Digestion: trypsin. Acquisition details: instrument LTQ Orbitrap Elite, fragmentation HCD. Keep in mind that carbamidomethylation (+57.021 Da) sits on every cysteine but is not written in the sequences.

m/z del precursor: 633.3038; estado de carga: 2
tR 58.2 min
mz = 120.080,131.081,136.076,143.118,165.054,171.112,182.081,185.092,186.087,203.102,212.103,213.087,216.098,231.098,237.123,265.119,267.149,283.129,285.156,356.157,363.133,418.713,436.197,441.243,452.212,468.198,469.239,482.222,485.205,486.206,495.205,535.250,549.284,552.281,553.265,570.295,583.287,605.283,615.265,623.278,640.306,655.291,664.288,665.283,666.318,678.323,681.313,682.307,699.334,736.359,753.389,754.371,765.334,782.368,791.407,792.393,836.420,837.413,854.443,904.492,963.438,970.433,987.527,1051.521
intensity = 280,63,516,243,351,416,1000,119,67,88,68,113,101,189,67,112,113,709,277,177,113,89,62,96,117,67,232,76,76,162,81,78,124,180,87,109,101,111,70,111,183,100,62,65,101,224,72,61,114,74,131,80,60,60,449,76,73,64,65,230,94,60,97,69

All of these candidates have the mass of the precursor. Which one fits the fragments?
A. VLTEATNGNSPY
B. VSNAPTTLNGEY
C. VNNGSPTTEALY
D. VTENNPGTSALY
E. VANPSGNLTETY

Selected: E, VANPSGNLTETY. Ion matches (b and y): 1 for A, 3 for B, 1 for C, 1 for D and 8 for E.

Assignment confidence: 0.99
Fragment annotation:
182.08,y(1)
283.13,y(2)
171.11,b(2)
285.16,b(3)
469.24,b(5)
640.31,b(7)
753.39,b(8)
854.44,b(9)
265.12,y(2)-H2O
495.21,y(4)-H2O
963.44,y(9)-H2O
267.15,b(3)-H2O
452.21,b(5)-NH3
623.28,b(7)-NH3
736.36,b(8)-NH3
836.42,b(9)-H2O
837.41,b(9)-NH3
143.12,a(2)
441.24,a(5)
185.09,int PS
186.09,int AN
203.10,int TE-CO
212.10,int NP
213.09,int TE-H2O
231.10,int TE
356.16,int NPSG
136.08,imm(Y)